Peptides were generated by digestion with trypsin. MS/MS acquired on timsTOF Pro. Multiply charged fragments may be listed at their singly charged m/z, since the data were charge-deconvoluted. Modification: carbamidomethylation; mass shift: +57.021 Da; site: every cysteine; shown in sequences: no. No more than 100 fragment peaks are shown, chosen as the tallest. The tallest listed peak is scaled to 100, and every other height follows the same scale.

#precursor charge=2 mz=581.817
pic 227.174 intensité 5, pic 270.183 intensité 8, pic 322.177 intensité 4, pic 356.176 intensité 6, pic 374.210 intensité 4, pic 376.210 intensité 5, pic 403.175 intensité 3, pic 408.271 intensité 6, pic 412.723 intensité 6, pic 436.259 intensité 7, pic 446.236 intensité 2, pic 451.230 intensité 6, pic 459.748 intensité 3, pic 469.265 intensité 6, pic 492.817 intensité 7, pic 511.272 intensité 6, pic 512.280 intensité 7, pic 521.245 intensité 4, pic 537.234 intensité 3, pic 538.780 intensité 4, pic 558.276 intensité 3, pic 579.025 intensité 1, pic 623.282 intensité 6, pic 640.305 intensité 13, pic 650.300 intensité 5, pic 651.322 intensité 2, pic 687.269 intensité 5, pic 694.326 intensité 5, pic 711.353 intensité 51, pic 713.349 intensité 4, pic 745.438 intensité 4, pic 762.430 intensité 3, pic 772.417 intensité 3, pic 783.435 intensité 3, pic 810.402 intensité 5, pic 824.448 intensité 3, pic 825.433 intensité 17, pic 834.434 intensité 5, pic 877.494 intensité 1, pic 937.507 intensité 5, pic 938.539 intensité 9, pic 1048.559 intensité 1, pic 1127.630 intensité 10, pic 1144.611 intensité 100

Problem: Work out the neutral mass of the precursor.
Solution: Applying (m/z − 1.00728) × 2 yields 1161.619 Da.

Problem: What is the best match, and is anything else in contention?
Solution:
#1 QPLIAEHQAR, secure, 99%

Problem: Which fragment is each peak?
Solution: b3-NH3 322.177, y6^2+ 356.176, y3 374.210, y7^2+ 412.723, internal IAEH 451.230, y8^2+ 469.265, y4 511.272, y5-NH3 623.282, y5 640.305, y6-NH3 694.326, y6 711.353, y7 824.448, y8 937.507

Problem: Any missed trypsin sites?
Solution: Missed cleavages: none.